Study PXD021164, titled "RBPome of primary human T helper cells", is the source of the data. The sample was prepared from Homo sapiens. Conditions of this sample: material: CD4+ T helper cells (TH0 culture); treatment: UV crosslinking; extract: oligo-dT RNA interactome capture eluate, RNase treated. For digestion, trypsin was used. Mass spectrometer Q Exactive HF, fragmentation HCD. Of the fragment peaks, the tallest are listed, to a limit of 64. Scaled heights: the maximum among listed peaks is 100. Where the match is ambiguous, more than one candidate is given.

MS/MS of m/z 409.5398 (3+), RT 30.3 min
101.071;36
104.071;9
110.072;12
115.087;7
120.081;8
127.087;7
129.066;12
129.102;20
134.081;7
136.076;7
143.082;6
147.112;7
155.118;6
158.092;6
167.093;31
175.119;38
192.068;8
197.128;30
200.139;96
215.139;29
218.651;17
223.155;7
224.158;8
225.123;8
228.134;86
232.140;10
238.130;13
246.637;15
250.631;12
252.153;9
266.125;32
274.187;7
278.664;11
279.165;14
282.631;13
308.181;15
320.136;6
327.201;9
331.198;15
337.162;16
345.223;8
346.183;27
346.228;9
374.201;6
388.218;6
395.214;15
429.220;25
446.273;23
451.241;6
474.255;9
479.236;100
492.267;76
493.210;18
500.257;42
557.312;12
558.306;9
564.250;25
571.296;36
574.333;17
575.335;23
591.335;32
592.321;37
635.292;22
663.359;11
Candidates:
1. H(cam)AAAALAAM(ox)NGR, 0.45
2. (cam)-HAAAALAAM(ox)NGR, 0.30
3. anything else, 0.25
These differ only in where the modification sits.
Observed mass: 1225.598 Da
Ions assigned (top candidate): H immonium at 110.072; y1-NH3 at 158.092; a1 at 167.093; y1 at 175.119; y2 at 232.140; a2 at 238.130; y5-CH4SO^2 at 250.631; b2 at 266.125; y5^2 at 282.631; int(AAAL) at 327.201; b3 at 337.162; y3 at 346.183; y4-CH4SO at 429.220; a5 at 451.241; b5 at 479.236; y5-CH4SO at 500.257; y5 at 564.250; y6-CH4SO at 571.296; b6 at 592.321; y6 at 635.292; b7 at 663.359